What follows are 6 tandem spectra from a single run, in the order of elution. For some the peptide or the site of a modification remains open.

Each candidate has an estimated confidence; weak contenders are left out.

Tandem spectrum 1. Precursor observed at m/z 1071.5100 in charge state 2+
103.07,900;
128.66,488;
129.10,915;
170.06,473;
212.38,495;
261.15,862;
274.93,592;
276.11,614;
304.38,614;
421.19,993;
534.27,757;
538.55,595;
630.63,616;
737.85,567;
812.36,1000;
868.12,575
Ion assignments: {"y(2) +NK": 261.15, "y(3) +C[Carbamidomethyl]": 421.19, "y(4) +L": 534.27, "y(6) +YD": 812.36, "y(1)-H2O": 129.10, "b(13)-H2O++": 737.85}
Best candidate: DSQSSDKQILNIYDLC[Carbamidomethyl]NK at M+1 [toss-up, 40%]; alternatively DSQSSDKQILN[Deamidated]IYDLC[Carbamidomethyl]NK [long shot, 10%]; alternatively DSQSSDKQ[Deamidated]ILNIYDLC[Carbamidomethyl]NK [long shot, 5%]
Deamidation and a 13C precursor both add about 1 Da.
Measured neutral mass: 2141.005 Da (M+1 peak)

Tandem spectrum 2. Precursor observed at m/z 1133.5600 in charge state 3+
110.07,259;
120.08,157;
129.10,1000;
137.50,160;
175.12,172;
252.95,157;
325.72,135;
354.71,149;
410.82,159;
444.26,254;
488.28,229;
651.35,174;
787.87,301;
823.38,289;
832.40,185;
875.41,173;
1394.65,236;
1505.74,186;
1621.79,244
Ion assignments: {"y(4)": 488.28, "y(5) +Y": 651.35, "y(12)": 1394.65, "y(14) +VQ": 1621.79, "b(4)": 444.26, "b(14)++": 832.40, "y(1)-H2O": 129.10, "y(13)-NH3": 1505.74, "b(13)-H2O++": 787.87, "b(14)-H2O++": 823.38, "Imm-H": 110.07, "Imm-F": 120.08}
Best candidate: AMKLEQEFTEHFTAIVQGDTLEDIYNQVK at M+1 [toss-up, 55%]
Measured neutral mass: 3397.658 Da (M+1 peak)

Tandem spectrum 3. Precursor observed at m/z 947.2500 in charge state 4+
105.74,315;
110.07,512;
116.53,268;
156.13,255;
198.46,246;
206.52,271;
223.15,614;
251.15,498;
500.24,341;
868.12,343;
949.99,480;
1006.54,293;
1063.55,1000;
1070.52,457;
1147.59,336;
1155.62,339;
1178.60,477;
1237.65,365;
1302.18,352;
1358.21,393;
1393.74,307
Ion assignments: {"y(12)": 1393.74, "y(17)++": 949.99, "y(18)++ +I": 1006.54, "y(19)++ +N": 1063.55, "y(21)++ +AL": 1155.62, "y(33)+++": 1178.60, "b(2) +HL": 251.15, "b(10)++": 500.24, "b(11) +A": 1070.52, "a(2)": 223.15, "Imm-H": 110.07}
Best candidate: HLSTGTMTGLAIQYALNIAFSEAEGARPLRENVPR at M+2 [toss-up, 55%]
Measured neutral mass: 3784.971 Da (M+2 peak)

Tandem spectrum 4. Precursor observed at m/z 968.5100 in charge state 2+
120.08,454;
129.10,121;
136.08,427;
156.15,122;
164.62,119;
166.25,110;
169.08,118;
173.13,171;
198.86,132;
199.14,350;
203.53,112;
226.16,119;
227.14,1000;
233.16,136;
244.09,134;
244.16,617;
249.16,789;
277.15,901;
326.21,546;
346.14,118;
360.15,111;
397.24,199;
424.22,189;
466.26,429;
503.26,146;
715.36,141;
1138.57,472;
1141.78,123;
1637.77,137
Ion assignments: {"y(2) +PK": 244.16, "y(4) +C[Carbamidomethyl]V": 503.26, "y(9)": 1138.57, "b(2) +YL": 277.15, "b(3) +F": 424.22, "y(1)-H2O": 129.10, "y(2)-H2O": 226.16, "y(2)-NH3": 227.14, "y(3)-NH3": 326.21, "a(2)": 249.16, "Imm-F": 120.08, "Imm-Y": 136.08}
Best candidate: YLFLFNN[Deamidated]MLLYC[Carbamidomethyl]VPK [long shot, 30%]; alternatively YLFLFNNMLLYC[Carbamidomethyl]VPK at M+1 [long shot, 25%]
Deamidation and a 13C precursor both add about 1 Da.
Measured neutral mass: 1935.005 Da

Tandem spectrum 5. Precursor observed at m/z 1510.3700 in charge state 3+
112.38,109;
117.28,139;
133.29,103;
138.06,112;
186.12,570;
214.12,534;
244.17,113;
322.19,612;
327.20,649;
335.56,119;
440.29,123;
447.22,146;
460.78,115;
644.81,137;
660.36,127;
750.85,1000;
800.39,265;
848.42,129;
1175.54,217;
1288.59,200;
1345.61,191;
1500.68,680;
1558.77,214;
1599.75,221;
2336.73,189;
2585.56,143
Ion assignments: {"y(2) +FR": 322.19, "y(10)": 1175.54, "y(11)++ +L": 644.81, "y(13) +PD": 1500.68, "y(13)++": 750.85, "y(14) +V": 1599.75, "y(14)++": 800.39, "b(2) +NV": 214.12, "b(3) +L": 327.20, "b(4) +L": 440.29, "y(15)-NH3++": 848.42, "a(2)": 186.12}
Best candidate: NVLLQMEEEEDDDDGDIVLENLGQTIVPDLGSLESQHDFR at M+2 [long shot, 35%]; alternatively NVLLQMEEEEDDDDGDIVLEN[Deamidated]LGQTIVPDLGSLESQHDFR at M+1 [long shot, 15%]
Deamidation and a 13C precursor both add about 1 Da.
Measured neutral mass: 4528.088 Da (M+2 peak)

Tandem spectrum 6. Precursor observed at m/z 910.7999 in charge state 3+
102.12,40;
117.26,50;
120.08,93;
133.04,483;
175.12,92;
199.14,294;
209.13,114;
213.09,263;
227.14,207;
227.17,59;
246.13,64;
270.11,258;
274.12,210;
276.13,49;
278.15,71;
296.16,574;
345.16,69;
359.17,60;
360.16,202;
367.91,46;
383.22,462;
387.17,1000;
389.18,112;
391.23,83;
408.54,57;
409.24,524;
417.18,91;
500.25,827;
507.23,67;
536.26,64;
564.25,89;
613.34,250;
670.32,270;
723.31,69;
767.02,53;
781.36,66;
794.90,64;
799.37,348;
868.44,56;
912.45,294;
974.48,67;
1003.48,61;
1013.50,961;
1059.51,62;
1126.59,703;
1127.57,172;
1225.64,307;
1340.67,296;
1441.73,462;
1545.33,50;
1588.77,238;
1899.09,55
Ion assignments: {"y(1) +R": 175.12, "y(3) +HA": 383.22, "y(6) +TAD": 670.32, "y(7) +E": 799.37, "y(8) +I": 912.45, "y(9) +T": 1013.50, "y(10) +I": 1126.59, "y(11) +V": 1225.64, "y(12) +D": 1340.67, "y(13) +T": 1441.73, "y(14) +F": 1588.77, "y(14)++": 794.90, "y(15)++ +F": 868.44, "y(17)++ +PD": 974.48, "b(2) +[Acetyl]-AL": 227.14, "b(3) +C[Carbamidomethyl]": 387.17, "b(4) +L": 500.25, "b(5) +L": 613.34, "y(7)-H2O": 781.36, "b(2)-H2O": 209.13, "a(2)": 199.14, "a(3)": 359.17, "internal PD": 213.09, "internal LL": 227.17, "internal LC[Carbamidomethyl]-CO": 246.13, "internal GPD": 270.11, "internal LC[Carbamidomethyl]": 274.12, "internal PDF": 360.16, "internal GPDF": 417.18, "internal PDFF": 507.23, "Imm-F": 120.08, "Imm-C(cam)": 133.04}
Best candidate: [Acetyl]-ALC[Carbamidomethyl]LLLGPDFFTDVITIETADHAR [very likely, 90%]
Measured neutral mass: 2729.378 Da

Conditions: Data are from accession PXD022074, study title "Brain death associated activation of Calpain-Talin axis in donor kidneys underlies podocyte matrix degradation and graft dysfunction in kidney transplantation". The sample material stems from Homo sapiens. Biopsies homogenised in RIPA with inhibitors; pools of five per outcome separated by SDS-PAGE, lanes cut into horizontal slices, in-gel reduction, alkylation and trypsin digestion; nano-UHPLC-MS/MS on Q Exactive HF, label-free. Peptides were generated by digestion with trypsin. Run on Q Exactive HF.